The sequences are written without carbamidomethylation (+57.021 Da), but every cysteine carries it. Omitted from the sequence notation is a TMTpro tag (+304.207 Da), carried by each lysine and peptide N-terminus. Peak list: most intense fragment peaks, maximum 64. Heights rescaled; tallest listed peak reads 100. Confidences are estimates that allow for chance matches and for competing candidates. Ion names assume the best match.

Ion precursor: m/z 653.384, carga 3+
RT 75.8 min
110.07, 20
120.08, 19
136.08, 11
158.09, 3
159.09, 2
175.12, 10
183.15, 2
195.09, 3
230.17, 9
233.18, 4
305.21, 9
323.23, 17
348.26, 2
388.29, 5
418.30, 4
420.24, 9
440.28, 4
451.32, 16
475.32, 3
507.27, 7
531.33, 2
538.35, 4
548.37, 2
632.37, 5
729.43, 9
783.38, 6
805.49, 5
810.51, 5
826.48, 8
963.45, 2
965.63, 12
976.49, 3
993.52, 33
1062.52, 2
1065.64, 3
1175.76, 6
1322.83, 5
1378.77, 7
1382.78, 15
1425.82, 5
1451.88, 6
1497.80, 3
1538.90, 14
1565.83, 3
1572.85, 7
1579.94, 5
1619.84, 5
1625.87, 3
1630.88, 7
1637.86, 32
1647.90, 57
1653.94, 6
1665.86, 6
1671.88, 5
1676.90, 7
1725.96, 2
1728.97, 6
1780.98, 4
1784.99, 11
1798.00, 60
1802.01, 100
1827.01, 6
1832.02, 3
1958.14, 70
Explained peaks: 175.12 [y1 +R], 507.27 [y4 +QFG], 783.38 [y6 +FE], 993.52 [y8 +PL], 1425.82 [y9 +K], 1538.90 [y10 +L], 420.24 [b1 +D], 965.63 [b3 +LK], 1175.76 [b5 +PL], 1322.83 [b6 +F], 1451.88 [b7 +E], 1579.94 [b8 +Q], 158.09 [y1-NH3], 976.49 [y8-NH3], 1958.14 [precursor], 120.08 [imm F], 305.21 [cleaved tag]
Proposed peptides:
* DLKPLFEQFGR	strong, 85%
* DLKPIFEQFGR	very weak, 15%
Modified residues: only the fixed ones; Elemental formula: C79[13C]14H146N18[15N]4O23; Calculated monoisotopic mass: 1957.1282 Da; Explained intensity: 31%; Observed mass: 1957.130 Da

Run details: This one is from Rattus norvegicus. Experimental condition: material: hippocampus; time: young adult (8 weeks old at start); tmt mix: ethanol gavage and water gavage rats; fraction: 15. Proteolysis was carried out with trypsin. Which instrument? Q Exactive HF.